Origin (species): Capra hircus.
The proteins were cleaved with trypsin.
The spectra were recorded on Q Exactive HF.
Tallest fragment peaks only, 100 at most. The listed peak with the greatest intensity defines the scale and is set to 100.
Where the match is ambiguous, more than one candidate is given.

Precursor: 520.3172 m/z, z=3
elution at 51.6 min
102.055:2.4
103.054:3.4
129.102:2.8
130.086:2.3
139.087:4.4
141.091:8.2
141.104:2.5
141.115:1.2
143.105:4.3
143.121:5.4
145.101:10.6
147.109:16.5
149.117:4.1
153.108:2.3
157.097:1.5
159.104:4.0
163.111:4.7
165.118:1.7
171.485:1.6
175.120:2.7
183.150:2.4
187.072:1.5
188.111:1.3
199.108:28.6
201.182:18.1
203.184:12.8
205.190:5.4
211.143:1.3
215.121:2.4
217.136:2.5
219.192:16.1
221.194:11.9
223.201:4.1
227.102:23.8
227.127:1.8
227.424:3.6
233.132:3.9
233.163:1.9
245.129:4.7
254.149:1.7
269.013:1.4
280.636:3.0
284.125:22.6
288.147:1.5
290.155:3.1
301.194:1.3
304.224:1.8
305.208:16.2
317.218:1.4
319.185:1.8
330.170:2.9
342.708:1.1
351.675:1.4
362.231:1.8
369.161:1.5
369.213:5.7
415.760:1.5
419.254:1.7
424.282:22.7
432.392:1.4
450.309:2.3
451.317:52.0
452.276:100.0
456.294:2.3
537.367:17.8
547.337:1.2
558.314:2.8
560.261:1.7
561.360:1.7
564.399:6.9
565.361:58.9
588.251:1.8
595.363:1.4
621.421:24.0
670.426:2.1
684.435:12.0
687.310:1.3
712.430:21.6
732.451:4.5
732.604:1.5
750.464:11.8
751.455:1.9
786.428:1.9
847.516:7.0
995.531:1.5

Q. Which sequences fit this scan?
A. [iTRAQ8plex]-FLFPEGIK[iTRAQ8plex]
P(correct): 0.99

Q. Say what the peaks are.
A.
- immonium E, 102.055
- int(EG), 187.072
- int(PE-CO), 199.108
- int(PE), 227.102
- int(FP), 245.129
- int(PEG), 284.125
- a_1, 424.282
- y_1, 451.317
- b_1, 452.276
- a_2, 537.367
- y_2, 564.399
- b_2, 565.361
- y_3, 621.421
- a_3, 684.435
- b_3, 712.430
- y_4-H2O, 732.451
- y_4, 750.464
- y_5, 847.516

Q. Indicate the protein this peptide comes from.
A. 10-formyltetrahydrofolate dehydrogenase (ALDH1L2, A0A452FAC4), residues 189 to 196; number of other genes with the same peptide: 1.

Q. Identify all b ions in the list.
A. b1, b2 and b3.